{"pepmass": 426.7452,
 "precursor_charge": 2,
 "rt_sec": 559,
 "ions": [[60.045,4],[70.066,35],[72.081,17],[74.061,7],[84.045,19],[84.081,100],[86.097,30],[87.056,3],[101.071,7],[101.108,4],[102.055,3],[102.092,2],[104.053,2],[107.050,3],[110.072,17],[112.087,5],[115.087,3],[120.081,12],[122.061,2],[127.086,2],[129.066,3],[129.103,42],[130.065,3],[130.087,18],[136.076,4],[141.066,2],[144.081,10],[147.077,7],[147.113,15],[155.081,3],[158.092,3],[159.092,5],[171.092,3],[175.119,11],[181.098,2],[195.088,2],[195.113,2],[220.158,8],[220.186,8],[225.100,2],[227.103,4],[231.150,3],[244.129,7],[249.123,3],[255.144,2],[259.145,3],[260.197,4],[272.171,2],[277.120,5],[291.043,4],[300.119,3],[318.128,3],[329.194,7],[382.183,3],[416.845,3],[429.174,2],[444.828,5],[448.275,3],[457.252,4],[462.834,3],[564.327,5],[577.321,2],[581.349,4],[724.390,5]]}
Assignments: y1 (147.113); y2 (260.197); y4 (448.275); y5 (577.321); y6 (724.390); y1-H2O (129.103); y1-NH3 (130.087); b2-NH3 (259.145); a1 (101.108); imm S (60.045); imm T (74.061); imm E-H2O (84.045); imm K-NH3 (84.081); imm L/I (86.097); imm E (102.055); imm F (120.081)
Shortlist:
  KFESTLK (confidence 99%)
PTMs: none
Theoretical neutral mass: 851.4753 Da
Precursor mass error: +0.7 ppm
Bonds covered: 5 of 6
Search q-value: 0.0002
Organism: Saccharomyces cerevisiae
Neutral mass: 851.476 Da
Residues the ladder does not order: S4-T5

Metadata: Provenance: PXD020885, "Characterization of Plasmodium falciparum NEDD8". Origin (species): Saccharomyces cerevisiae. The sample: strain: BY4741; material: anti-HA immunoprecipitate of cell lysate; genotype: rub1 deletion expressing HA-tagged P. falciparum NEDD8; treatment: anti-HA immunoprecipitation; medium: YPD; extract: in-gel tryptic digest. enzyme=trypsin. Note that the data were acquired on Q Exactive HF with HCD fragmentation.